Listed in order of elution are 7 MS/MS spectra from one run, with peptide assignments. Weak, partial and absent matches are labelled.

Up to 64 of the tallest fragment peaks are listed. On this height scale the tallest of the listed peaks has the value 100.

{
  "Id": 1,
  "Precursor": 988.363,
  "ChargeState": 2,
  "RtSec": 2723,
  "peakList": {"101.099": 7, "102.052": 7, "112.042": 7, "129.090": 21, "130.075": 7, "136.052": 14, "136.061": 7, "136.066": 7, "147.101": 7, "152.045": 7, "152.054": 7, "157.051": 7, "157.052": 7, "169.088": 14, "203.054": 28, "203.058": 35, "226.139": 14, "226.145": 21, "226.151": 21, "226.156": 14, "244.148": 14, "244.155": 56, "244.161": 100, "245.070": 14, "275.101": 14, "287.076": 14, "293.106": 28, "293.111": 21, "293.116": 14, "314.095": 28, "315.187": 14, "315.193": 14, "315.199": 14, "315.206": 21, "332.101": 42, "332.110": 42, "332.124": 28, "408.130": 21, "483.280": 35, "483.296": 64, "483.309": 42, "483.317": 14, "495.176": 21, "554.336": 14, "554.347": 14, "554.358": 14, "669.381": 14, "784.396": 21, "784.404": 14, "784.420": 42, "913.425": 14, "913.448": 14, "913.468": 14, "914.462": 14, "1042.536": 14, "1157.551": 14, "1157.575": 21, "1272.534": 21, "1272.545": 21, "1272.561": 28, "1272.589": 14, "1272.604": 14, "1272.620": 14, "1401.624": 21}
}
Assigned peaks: y2 +PK = 244.161; y3 +A = 315.206; y5 +PA = 483.296; y6 +A = 554.336; y8 +DD = 784.396; y9 +E = 913.425; y12 +DDE = 1272.534; b3 +SDE = 332.110; y2-H2O = 226.156; b3-H2O = 314.095
Match: SDEY(+79.97)EDDEEDDAPAAPK
Posterior probability: 90%
Other candidates: S(+79.97)DEYEDDEEDDAPAAPK (prob. 5%)
These differ only in where the modification sits.
Modified residues: phosphorylation on Y4 | Formula: C77H111N18O41P | Monoisotopic mass: 1974.6892 Da | Bonds covered: 8 of 16 | Residues the ladder does not order: S1-E3, Y4-E5, D6-E8, P13-A14, P16-K17

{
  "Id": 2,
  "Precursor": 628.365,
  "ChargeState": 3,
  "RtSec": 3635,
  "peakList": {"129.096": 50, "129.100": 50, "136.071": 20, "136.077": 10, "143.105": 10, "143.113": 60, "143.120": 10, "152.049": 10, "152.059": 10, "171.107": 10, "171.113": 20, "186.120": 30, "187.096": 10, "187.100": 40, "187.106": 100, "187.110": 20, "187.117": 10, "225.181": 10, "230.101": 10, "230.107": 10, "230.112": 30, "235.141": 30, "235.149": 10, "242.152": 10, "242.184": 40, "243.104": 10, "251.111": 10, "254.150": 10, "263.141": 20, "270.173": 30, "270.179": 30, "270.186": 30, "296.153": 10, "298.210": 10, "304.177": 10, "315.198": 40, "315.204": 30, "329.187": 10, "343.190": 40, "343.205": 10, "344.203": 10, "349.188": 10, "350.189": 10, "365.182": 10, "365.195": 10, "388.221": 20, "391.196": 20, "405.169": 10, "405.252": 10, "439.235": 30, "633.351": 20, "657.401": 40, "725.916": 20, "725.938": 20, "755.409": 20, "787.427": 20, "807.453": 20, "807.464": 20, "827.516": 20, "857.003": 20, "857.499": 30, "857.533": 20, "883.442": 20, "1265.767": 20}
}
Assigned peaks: y2 +PA = 187.106; y3 +K = 315.204; y6 +TQL = 657.401; y14 2+ = 725.916; y15 2+ +Y = 807.453; y16 2+ +V = 857.003; b2 +GI = 171.113; b3 +V = 270.179; y8-H2O 2+ = 405.252; a2 = 143.120; a3 = 242.184; int YGK = 349.188; immonium Y = 136.077; y16 2+ isotope = 857.499
Match: GIVYGKPVNQGITQLKPA
Posterior probability: 70%

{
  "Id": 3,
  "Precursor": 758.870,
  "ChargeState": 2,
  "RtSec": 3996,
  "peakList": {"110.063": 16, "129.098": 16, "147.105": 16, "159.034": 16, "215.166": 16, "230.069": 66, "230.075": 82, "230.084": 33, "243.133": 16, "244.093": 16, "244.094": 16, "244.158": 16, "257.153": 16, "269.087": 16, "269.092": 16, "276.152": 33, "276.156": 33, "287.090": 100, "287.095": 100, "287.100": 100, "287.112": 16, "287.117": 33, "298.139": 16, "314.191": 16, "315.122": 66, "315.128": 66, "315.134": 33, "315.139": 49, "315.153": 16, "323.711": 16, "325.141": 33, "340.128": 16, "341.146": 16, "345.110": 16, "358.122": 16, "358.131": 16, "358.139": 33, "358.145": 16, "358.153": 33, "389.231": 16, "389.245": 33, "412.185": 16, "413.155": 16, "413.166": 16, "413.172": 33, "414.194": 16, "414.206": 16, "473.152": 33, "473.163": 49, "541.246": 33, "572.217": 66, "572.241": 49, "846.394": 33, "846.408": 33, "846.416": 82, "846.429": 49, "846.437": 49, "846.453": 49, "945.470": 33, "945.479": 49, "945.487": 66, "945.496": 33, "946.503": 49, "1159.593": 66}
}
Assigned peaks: y2 +EK = 276.156; y3 +I = 389.245; y8 = 846.416; y9 +V = 945.487; y11 +DV = 1159.593; b2 +(+43.01)-DA = 230.075; b3 +G = 287.100; b4 +A = 358.139; b5 +D = 473.163; b6 +V = 572.241; b3-H2O = 269.087; b4-H2O = 340.128; int GAD = 244.094; int AGAD = 315.134
Match: (+43.01)-DAGADVVGGDDLIEK
Posterior probability: 85%
Modified residues: carbamylation on the N-terminus | Formula: C62H101N17O27 | Monoisotopic mass: 1515.7053 Da | Bonds covered: 8 of 14 | Residues the ladder does not order: D1-A2, G8-L12, E14-K15

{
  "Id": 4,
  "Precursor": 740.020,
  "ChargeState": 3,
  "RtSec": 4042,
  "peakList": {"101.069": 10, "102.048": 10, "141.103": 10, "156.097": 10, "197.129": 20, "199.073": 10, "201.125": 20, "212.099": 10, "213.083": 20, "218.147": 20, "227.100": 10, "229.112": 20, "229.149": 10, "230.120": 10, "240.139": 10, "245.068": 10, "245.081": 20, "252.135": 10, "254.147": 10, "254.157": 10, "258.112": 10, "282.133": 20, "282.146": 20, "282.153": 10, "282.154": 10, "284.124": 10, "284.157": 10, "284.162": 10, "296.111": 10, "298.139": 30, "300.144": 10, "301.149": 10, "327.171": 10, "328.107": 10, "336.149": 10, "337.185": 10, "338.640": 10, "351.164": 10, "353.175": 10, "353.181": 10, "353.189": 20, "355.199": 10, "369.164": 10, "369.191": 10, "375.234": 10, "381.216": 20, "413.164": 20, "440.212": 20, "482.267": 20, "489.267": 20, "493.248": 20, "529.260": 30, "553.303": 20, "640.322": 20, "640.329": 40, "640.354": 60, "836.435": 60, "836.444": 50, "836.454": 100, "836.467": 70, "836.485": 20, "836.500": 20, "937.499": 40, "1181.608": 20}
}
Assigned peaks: y2 +AK = 218.147; y3 +Y = 381.216; y4 +T = 482.267; y5 +A = 553.303; y6 +S = 640.329; y8 +PV = 836.454; y9 +T = 937.499; b6 = 529.260; b3-H2O = 282.146; b4-H2O = 353.181; b5-H2O = 440.212; a2 = 201.125; int PVS = 284.162; int AASA = 301.149; int PVSA = 355.199
Match: EVAASALES(+79.97)VDETPVSATYAK
Posterior probability: 80%

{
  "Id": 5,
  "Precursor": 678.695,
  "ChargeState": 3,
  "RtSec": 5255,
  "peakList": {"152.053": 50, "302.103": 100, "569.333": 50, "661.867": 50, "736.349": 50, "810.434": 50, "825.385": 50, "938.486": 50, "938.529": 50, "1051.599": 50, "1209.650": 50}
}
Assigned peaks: y8 = 938.486; y11 +SAL = 1209.650; y12 2+ +L = 661.867; y15 2+ +PSI = 810.434; b3 +DGE = 302.103; int PSILSA = 569.333
Match: DGELPSILSALEVQGHNVR
Posterior probability: 90%
Modified residues: none | Formula: C87H144N26O30 | Monoisotopic mass: 2033.0542 Da | Bonds covered: 5 of 18 | Residues the ladder does not order: D1-E3, P5-I7, S9-L11, E12-R19

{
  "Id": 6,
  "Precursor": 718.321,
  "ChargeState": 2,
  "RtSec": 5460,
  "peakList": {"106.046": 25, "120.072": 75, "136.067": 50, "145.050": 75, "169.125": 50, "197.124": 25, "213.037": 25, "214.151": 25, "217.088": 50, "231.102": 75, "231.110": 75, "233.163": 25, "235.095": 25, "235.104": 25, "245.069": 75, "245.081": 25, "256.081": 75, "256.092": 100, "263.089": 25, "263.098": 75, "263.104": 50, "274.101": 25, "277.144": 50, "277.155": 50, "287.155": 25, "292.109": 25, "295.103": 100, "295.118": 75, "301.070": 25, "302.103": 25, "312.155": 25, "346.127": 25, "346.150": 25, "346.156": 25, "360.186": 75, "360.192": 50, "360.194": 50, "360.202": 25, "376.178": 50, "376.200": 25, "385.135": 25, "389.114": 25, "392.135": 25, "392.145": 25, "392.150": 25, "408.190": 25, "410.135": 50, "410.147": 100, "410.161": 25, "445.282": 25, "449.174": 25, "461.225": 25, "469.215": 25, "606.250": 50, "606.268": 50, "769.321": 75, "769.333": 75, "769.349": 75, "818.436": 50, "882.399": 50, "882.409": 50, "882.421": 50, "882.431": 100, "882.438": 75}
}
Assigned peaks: y3 +EGS = 292.109; b3 +M(+15.99)FD = 410.135; b5 +PV = 606.268; b6 +Y = 769.321; b7 +L = 882.409; y3-H2O = 274.101; b2-CH4SO = 231.110; b3-H2O = 392.135
Match: M(+15.99)FDPVYLFDEGS
Posterior probability: 65%

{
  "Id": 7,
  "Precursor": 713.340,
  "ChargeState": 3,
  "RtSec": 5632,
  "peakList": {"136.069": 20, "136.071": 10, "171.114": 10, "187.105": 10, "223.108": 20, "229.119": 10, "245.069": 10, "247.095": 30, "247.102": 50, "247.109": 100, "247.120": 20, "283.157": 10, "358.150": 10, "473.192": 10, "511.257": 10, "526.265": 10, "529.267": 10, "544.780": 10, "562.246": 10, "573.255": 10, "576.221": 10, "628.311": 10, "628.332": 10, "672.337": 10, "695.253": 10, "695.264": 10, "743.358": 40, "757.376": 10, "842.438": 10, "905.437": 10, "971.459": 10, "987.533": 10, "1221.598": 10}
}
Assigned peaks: y2 +PM = 247.109; b2 +AV = 171.114; b6 = 529.267; b7 +V = 628.332; b8 +D = 743.358; b9 +V = 842.438; b10 +E = 971.459; b6-H2O = 511.257; int DELD = 473.192
Match: AVAESAVDVESYVDELDVPM
Posterior probability: 90%
Modified residues: none | Formula: C92H144N20O36S | Monoisotopic mass: 2136.9773 Da | Bonds covered: 7 of 19 | Residues the ladder does not order: A1-V2, A3-A6, S11-V18, P19-M20

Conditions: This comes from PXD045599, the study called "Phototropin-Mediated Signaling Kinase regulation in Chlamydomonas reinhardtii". The sample was obtained from Chlamydomonas reinhardtii. Digestion: trypsin. Run on TripleTOF 5600.